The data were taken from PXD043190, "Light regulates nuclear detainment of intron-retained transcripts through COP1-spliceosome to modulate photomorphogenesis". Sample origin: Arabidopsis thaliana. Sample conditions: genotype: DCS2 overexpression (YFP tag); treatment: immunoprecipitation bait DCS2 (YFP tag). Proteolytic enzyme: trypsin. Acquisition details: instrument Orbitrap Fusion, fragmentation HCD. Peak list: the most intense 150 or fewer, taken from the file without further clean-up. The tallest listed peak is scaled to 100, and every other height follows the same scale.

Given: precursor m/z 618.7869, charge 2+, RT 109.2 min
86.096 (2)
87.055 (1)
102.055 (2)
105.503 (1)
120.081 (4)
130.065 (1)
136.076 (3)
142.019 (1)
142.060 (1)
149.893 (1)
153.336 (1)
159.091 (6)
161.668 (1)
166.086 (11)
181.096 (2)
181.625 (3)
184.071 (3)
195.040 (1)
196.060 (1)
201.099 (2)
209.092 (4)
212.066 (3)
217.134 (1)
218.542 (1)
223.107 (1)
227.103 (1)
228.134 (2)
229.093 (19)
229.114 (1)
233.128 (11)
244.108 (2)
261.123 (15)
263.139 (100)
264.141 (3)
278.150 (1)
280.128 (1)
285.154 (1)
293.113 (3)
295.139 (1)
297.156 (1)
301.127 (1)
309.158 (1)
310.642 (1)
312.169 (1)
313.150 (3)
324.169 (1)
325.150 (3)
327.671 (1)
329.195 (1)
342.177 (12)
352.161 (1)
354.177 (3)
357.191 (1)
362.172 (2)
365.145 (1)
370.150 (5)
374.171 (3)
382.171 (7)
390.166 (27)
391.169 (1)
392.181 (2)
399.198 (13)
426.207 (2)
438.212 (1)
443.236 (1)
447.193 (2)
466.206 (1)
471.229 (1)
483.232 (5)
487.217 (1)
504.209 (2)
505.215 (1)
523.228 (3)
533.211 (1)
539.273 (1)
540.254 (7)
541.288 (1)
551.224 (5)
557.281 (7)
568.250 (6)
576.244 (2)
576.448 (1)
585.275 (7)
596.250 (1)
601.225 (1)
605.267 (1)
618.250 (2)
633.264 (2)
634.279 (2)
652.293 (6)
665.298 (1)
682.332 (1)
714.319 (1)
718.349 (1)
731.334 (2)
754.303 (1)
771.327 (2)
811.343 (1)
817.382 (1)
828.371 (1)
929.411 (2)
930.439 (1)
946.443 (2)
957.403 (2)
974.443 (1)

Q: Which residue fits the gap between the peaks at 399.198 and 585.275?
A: The distance between the peaks is 186.077, which fits the residue mass of tryptophan (W), 186.079.

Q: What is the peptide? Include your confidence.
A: NNLGWPYEPF (0.99)

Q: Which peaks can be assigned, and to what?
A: y1 (166.09); y2 (263.14); y3 (392.18); y5 (652.29); b2 (229.09); b3 (342.18); b4 (399.20); b5 (585.28); b6 (682.33); b8 (974.44); y3-H2O (374.17); b2-NH3 (212.07); b3-H2O (324.17); b3-NH3 (325.15); b4-NH3 (382.17); b5-NH3 (568.25); b6-NH3 (665.30); b7-NH3 (828.37); b8-NH3 (957.40); a1 (87.06); a2 (201.10); a5 (557.28); a8 (946.44); internal EP-H2O (209.09); internal EP (227.10); internal NL (228.13); internal PY-CO (233.13); internal GW (244.11); internal PY (261.12); internal NLG (285.15); internal YE (293.11); internal LGW (357.19); internal PYE (390.17); internal PYEP (487.22); internal WPYE (576.24); immonium L/I (86.10); immonium E (102.06); immonium F (120.08); immonium Y (136.08); immonium W (159.09); y2 isotope (264.14); internal PYE isotope (391.17)

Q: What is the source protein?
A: Transketolase-1, chloroplastic (TKL-1, Q8RWV0), residues 354 to 363 (not unique: other genes encoding it, 5).

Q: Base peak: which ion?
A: Peak at m/z 263.139, assigned y2: the last 2 residues (PF), charge 1+.

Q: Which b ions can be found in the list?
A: b2, b3, b4, b5, b6 and b8.

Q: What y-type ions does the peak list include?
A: y1, y2, y3 and y5.